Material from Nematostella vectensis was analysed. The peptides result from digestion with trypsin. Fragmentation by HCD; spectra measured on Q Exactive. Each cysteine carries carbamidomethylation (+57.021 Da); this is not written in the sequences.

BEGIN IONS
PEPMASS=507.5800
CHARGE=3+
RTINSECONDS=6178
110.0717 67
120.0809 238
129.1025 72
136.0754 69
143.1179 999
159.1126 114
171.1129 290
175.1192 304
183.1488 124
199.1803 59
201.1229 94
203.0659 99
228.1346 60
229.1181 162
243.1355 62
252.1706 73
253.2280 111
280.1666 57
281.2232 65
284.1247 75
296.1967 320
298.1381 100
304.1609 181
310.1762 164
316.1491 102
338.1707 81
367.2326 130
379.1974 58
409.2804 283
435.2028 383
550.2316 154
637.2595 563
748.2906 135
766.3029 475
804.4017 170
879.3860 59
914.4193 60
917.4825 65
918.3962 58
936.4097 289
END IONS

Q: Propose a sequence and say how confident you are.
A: GILDSVGIESDMER
How sure: 99%

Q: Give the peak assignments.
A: 143.1179: a2; 637.2595: y5; 766.3029: y6; 435.2028: y3; 175.1192: y1; 171.1129: b2; 936.4097: y8; 304.1609: y2; 229.1181: internal-LD; 550.2316: y4; 748.2906: y6-H2O; 316.1491: internal-LDS; 298.1381: internal-LDS-H2O; 203.0659: internal-DS; 201.1229: internal-LD-CO; 243.1355: internal-IE; 879.3860: y7; 918.3962: y8-H2O

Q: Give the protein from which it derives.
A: Large ribosomal subunit protein P2 (NEMVEDRAFT_v1g160310, A7RLY2), residues 25 to 38.

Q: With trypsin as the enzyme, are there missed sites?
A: Count: 0.

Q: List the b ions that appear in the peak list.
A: b2.